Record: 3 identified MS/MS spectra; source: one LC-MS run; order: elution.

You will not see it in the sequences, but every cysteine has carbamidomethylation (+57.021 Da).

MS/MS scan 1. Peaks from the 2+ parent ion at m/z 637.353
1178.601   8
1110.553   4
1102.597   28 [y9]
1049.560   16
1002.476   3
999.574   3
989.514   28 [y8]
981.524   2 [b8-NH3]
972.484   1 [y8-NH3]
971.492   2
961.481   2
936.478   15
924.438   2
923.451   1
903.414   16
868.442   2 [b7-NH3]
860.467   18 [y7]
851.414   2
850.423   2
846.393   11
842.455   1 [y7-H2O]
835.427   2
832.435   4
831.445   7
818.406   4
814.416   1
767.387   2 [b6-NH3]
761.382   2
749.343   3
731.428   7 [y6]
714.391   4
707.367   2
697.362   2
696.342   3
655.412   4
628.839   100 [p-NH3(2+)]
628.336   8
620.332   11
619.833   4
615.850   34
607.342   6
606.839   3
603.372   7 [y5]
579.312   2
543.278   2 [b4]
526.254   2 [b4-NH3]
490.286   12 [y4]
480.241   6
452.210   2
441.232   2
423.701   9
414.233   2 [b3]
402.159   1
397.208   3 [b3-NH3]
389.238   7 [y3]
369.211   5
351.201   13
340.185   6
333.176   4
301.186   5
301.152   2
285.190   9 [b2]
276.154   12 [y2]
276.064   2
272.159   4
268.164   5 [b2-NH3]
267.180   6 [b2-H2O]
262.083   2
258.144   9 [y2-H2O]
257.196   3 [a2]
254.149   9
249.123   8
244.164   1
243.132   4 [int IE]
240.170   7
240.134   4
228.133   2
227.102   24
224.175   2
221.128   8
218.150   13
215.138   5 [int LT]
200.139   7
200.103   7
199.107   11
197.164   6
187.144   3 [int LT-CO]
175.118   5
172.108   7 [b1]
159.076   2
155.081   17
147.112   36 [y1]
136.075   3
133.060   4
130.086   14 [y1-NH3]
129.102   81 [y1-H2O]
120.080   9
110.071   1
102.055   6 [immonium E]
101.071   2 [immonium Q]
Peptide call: [Carbamyl]-KIEEQLTLEK
Assignment confidence: 0.99
Lower-ranked matches: -
Explained intensity: 51% | Protein match: Leukocyte elastase inhibitor (SERPINB1, P30740)

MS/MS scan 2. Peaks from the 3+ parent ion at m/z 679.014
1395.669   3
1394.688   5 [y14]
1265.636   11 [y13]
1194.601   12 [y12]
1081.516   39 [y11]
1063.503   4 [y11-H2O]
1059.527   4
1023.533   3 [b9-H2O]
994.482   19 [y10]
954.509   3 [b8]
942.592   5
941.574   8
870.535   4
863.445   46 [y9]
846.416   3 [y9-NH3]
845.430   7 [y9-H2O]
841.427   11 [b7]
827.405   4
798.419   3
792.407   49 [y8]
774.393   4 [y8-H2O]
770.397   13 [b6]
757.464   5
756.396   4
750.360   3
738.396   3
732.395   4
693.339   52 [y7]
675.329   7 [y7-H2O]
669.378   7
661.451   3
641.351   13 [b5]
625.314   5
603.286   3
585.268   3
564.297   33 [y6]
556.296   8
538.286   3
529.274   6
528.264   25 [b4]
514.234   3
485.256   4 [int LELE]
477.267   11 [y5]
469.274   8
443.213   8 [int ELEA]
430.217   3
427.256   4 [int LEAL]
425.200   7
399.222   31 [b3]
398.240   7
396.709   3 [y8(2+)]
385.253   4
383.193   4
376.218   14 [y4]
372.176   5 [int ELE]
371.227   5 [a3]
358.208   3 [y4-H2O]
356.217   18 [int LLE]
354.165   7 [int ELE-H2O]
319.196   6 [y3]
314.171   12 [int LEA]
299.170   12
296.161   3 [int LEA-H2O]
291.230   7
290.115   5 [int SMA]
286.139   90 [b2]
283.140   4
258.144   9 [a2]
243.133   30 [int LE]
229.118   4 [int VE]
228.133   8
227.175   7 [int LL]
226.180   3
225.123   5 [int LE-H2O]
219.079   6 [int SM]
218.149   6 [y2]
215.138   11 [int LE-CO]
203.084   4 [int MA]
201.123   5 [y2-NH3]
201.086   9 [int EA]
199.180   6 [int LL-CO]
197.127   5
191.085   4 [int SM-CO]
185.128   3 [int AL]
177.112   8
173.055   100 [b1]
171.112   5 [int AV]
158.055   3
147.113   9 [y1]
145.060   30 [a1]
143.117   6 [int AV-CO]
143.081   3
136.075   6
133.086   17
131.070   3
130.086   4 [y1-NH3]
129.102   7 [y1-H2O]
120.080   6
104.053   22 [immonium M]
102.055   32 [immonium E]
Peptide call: [Carbamyl]-ELLELEALSMAVESTGTAK
Assignment confidence: 0.99
Lower-ranked matches: -
Explained intensity: 82% | Protein match: Major vault protein (MVP, Q14764)

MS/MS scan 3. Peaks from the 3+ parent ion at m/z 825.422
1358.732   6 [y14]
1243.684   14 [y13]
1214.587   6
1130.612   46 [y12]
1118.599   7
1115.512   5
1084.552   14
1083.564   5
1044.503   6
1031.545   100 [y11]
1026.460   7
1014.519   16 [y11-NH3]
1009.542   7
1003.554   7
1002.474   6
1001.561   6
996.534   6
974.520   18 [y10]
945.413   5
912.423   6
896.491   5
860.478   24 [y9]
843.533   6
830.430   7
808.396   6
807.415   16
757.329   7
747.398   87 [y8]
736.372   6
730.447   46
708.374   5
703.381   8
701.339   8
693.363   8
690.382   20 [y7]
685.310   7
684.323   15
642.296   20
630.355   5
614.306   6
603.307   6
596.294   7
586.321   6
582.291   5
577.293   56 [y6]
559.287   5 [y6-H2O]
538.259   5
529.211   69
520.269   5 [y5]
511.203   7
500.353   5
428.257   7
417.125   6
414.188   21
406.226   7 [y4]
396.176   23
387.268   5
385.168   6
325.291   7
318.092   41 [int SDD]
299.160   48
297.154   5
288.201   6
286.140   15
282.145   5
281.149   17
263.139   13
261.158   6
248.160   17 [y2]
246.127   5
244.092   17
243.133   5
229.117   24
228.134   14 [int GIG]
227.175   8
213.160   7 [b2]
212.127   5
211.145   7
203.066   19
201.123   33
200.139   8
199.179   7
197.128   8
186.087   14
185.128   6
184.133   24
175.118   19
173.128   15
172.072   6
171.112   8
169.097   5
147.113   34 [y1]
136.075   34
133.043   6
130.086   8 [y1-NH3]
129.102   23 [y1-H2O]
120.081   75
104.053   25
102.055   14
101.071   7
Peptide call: LVSDDLDSSLAN[Deamidated]LVGNLGIGNGTTK
Assignment confidence: 0.95
Lower-ranked matches: -
Explained intensity: 36% | Protein match: Phosphatidylinositol-binding clathrin assembly protein (PICALM, Q13492)

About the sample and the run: Taxonomy: Homo sapiens. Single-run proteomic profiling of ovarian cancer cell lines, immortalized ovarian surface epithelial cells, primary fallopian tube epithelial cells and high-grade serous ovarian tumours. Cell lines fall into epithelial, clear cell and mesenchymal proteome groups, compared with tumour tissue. Sample details: material: primary fallopian tube epithelial cells. Proteolysis: trypsin. Fragmentation mode: HCD.